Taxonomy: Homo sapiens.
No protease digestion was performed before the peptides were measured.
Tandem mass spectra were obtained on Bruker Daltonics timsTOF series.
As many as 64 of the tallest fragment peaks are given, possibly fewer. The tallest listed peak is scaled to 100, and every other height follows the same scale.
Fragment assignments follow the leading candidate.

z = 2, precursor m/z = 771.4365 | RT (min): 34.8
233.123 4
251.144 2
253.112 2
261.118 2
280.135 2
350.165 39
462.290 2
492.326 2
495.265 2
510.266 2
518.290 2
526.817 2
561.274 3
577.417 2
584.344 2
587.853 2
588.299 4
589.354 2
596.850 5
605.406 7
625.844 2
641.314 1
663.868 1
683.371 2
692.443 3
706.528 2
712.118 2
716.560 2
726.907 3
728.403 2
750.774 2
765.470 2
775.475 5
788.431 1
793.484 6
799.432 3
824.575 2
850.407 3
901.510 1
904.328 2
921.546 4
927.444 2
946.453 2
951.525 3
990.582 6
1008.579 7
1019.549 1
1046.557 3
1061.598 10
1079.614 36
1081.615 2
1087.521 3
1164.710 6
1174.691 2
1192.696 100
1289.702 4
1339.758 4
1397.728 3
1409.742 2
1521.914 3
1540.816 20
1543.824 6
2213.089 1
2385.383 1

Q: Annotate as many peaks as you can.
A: 233.123 = int. PY-CO; 251.144 = int. IH; 253.112 = y2; 261.118 = int. PY; 350.165 = y3; 492.326 = b4; 577.417 = a5; 587.853 = b11-H2O++; 596.850 = b11++; 605.406 = b5; 692.443 = b6; 726.907 = b13++; 775.475 = b7-H2O; 793.484 = b7; 850.407 = y8; 921.546 = b8; 990.582 = b9-H2O; 1008.579 = b9; 1061.598 = b10-H2O; 1079.614 = b10; 1164.710 = a11; 1174.691 = b11-H2O; 1192.696 = b11

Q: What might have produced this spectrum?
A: {"KIHLISTQSAIPYA": "99%"}